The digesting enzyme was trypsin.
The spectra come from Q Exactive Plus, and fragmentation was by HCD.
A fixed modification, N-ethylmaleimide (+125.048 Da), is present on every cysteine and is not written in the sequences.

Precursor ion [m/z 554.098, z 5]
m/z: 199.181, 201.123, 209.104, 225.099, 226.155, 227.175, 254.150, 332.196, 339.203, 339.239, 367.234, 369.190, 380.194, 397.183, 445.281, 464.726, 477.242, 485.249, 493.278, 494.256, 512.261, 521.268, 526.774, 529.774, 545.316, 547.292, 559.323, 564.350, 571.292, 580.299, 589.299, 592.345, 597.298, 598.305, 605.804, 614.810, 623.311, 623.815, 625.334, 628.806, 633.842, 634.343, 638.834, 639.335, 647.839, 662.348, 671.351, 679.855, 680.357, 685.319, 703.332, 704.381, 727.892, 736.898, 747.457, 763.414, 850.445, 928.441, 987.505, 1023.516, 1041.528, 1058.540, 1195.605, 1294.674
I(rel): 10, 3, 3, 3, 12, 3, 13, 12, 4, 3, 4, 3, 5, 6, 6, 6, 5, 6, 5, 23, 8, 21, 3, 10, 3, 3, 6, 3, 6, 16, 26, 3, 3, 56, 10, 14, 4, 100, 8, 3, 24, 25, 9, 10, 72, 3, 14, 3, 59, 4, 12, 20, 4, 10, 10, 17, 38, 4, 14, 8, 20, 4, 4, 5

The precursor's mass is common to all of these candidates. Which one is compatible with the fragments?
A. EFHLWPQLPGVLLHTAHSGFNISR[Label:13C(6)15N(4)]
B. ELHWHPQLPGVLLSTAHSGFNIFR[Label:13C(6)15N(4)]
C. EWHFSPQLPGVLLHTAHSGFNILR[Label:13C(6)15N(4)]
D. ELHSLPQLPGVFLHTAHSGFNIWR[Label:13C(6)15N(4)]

The answer is ELHWHPQLPGVLLSTAHSGFNIFR[Label:13C(6)15N(4)], option B. Tally of matched b and y ions: 0 for A, 24 for B, 0 for C and 2 for D.

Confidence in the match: confident
Annotated peaks: 199.181 internal LL-CO; 201.123 internal LS; 209.104 internal AH; 225.099 internal HS; 227.175 internal LL; 254.150 internal PGV; 332.196 y2; 339.203 internal PQL; 367.234 internal LPGV; 380.194 b3; 397.183 internal STAH; 445.281 y3; 464.726 b7++; 485.249 y8-H2O++; 493.278 internal PQLPG; 494.256 y8++; 512.261 b8-H2O++; 521.268 b8++; 529.774 y9++; 559.323 y4; 571.292 y10-H2O++; 580.299 y10++; 589.299 b10-H2O++; 592.345 internal PQLPGV; 598.305 b10++; 614.810 y11-H2O++; 623.815 y11++; 638.834 b11-H2O++; 639.335 b11-H2O++ iso1; 647.839 b11++; 671.351 y12-H2O++; 680.357 y12++; 685.319 b5-H2O; 703.332 b5; 704.381 b12++; 727.892 y13-H2O++; 736.898 y13++; 763.414 y6; 850.445 y7; 928.441 b7; 987.505 y8; 1023.516 b8-H2O; 1041.528 b8; 1058.540 y9; 1195.605 b10; 1294.674 b11